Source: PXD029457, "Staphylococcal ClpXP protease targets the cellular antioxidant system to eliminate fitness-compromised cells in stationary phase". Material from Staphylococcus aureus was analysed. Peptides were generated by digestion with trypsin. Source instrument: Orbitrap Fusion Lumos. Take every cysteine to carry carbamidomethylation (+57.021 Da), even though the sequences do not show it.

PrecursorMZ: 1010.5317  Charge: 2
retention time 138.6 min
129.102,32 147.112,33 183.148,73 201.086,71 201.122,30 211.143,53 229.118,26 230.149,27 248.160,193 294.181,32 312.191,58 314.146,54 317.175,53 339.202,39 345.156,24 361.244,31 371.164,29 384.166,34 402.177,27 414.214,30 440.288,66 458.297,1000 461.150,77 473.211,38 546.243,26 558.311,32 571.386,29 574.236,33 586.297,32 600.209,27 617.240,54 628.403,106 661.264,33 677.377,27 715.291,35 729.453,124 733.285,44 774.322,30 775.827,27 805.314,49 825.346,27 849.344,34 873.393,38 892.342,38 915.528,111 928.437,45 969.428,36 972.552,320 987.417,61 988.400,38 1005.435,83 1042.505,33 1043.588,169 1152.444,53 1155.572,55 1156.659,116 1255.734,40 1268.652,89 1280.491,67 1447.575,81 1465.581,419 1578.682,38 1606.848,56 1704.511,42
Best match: IWNPLQILNDFGTDVFK
Match confidence: medium
Also possible: none found
Precursor neutral mass: 2019.049 Da
Fragment matches: 129.102: y1-H2O; 147.112: y1; 294.181: y2; 414.214: b3; 928.437: y8; 1155.572: y10; 1268.652: y11; 1606.848: y14